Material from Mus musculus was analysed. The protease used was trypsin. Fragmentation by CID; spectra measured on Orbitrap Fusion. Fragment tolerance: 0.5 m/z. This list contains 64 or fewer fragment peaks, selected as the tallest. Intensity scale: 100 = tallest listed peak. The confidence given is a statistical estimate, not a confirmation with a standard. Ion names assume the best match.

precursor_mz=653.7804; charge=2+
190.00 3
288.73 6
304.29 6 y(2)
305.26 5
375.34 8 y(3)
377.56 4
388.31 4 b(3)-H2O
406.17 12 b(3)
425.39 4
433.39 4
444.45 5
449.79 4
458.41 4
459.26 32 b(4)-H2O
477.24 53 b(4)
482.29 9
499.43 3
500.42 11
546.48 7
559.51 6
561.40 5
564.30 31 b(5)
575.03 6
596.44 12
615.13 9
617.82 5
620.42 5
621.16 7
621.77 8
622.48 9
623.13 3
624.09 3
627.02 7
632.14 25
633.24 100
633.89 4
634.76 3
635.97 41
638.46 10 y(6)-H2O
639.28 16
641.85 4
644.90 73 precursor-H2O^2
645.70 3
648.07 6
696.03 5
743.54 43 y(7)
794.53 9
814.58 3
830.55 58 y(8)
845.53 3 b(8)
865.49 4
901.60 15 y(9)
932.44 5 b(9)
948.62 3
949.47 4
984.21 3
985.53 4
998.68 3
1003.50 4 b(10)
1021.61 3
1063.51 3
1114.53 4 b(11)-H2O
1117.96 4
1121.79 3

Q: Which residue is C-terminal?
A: Arginine, R.

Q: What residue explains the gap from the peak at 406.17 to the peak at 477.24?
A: Measured gap 71.07 versus residue mass 71.04: a match to alanine (A).

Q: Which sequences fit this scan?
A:
#1 (+42.01)-M(+15.99)DTASSPPSAER	very strong, 99%

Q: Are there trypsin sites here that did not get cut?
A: Count: 0.

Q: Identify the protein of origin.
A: Potassium voltage-gated channel subfamily KQT member 1 (Kcnq1, P97414), residues 1 to 12.

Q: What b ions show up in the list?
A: b3, b4, b5, b8, b9 and b10.